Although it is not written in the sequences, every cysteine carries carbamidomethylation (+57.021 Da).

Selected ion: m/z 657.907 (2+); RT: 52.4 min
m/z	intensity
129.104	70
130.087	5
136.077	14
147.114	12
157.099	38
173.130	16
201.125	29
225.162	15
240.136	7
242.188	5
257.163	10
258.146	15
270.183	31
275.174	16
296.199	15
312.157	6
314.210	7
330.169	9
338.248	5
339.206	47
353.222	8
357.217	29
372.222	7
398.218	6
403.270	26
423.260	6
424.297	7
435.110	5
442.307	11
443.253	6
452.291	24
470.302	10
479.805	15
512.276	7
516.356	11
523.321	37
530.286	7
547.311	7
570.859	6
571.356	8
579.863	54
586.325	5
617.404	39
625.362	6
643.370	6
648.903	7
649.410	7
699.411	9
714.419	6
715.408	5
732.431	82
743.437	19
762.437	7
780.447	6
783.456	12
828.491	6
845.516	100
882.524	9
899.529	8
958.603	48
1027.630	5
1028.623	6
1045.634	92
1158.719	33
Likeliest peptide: GVLSLIDTLKQK
Confidence: 99%
PTMs: none
Molecular formula: C59H107N15O18
Calculated mass: 1313.7919 Da
Share of listed intensity explained: 84%
Backbone bonds with an ion: 10 of 11
Measured neutral mass: 1313.799 Da
Residues whose order the peaks leave open: G1-V2
Ions assigned: 147.114 = y1 +K, 275.174 = y2 +Q, 403.270 = y3 +K, 516.356 = y4 +L, 617.404 = y5 +T, 732.431 = y6 +D, 845.516 = y7 +I, 423.260 = y7++, 958.603 = y8 +L, 479.805 = y8++, 1045.634 = y9 +S, 523.321 = y9++, 1158.719 = y10 +L, 579.863 = y10++, 157.099 = b2 +GV, 270.183 = b3 +L, 357.217 = b4 +S, 470.302 = b5 +L, 130.087 = y1-NH3, 257.163 = y2-H2O, 258.146 = y2-NH3, 714.419 = y6-H2O, 715.408 = y6-NH3, 828.491 = y7-NH3, 1027.630 = y9-H2O, 570.859 = y10-H2O++, 339.206 = b4-H2O, 452.291 = b5-H2O, 129.104 = a2, 242.188 = a3, 442.307 = a5, 648.903 = precursor-H2O++, 173.130 = LS-CO internal, 201.125 = LS internal, 296.199 = LSL-H2O internal, 312.157 = IDT-H2O internal, 314.210 = LSL internal, 330.169 = IDT internal, 443.253 = LIDT internal, 571.356 = y10-H2O++ isotope, 649.410 = precursor-H2O++ isotope

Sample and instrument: Organism(s): Homo sapiens. Digestion protease: trypsin. Fragmentation type: HCD.